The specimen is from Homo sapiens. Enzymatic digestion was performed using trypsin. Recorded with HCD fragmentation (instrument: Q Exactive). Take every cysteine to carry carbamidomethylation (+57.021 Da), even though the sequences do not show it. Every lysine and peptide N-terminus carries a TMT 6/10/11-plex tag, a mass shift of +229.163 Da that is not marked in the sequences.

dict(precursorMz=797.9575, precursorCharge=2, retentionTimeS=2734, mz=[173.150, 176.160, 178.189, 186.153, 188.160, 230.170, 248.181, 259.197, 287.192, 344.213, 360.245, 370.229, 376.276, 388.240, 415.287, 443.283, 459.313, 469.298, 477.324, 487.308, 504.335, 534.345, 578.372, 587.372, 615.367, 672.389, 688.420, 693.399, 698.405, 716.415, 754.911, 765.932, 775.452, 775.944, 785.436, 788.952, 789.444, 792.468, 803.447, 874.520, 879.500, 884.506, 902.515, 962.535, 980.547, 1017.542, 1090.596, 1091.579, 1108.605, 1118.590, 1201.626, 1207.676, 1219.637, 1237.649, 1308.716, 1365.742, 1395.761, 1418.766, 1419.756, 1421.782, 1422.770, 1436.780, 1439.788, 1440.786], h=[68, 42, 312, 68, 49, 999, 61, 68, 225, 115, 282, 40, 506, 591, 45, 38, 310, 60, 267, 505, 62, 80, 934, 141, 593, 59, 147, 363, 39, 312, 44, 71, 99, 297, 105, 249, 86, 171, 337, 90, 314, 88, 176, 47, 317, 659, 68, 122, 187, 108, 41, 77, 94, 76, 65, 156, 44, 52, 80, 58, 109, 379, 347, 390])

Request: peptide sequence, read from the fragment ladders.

The neutral mass is 1593.900 Da for the 2+ precursor at m/z 797.9575.

y series (read from the C-terminus; start 19.018, water plus a proton):
y1 376.276: +357.258 = K(+229.16)
y2 477.324: +101.048 = T
y3 578.372: +101.048 = T
y4 693.399: +115.027 = D
y5 792.468: +99.069 = V
y6 879.500: +87.032 = S
y7 980.547: +101.047 = T
y8 1108.605: +128.058 = Q
y9 1207.676: +99.071 = V
y10 1308.716: +101.040 = T
Subtracting the last y ion from MH+: 286.19 = G with the terminal +229.16

Reading the b ions from the N-terminus, with a proton (1.007) as the start:
b1 287.192: +286.185 = G with the terminal +229.16
b2 388.240: +101.048 = T
b3 487.308: +99.068 = V
b4 615.367: +128.059 = Q
b5 716.415: +101.048 = T
b6 803.447: +87.032 = S
b7 902.515: +99.068 = V
b8 1017.542: +115.027 = D
b9 1118.590: +101.048 = T
b10 1219.637: +101.047 = T
Mass difference, last b ion to MH+ minus H2O: 357.26 = K(+229.16)

Matched to GTVQTSVDTTK, 1593.898 Da calc.

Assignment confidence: 99%
Explained peaks:
- 230.17: cleaved tag
- 259.20: a1
- 287.19: b1
- 360.25: a2
- 370.23: b2-18
- 376.28: y1
- 388.24: b2
- 459.31: a3
- 469.30: b3-18
- 477.32: y2
- 487.31: b3
- 578.37: y3
- 587.37: a4
- 615.37: b4
- 688.42: a5
- 693.40: y4
- 698.41: b5-18
- 716.42: b5
- 775.45: a6
- 785.44: b6-18
- 788.95: parent-18^2
- 789.44: parent-17^2
- 792.47: y5
- 803.45: b6
- 874.52: a7
- 879.50: y6
- 884.51: b7-18
- 902.52: b7
- 962.54: y7-18
- 980.55: y7
- 1017.54: b8
- 1090.60: y8-18
- 1091.58: y8-17
- 1108.61: y8
- 1118.59: b9
- 1201.63: b10-18
- 1207.68: y9
- 1219.64: b10
- 1308.72: y10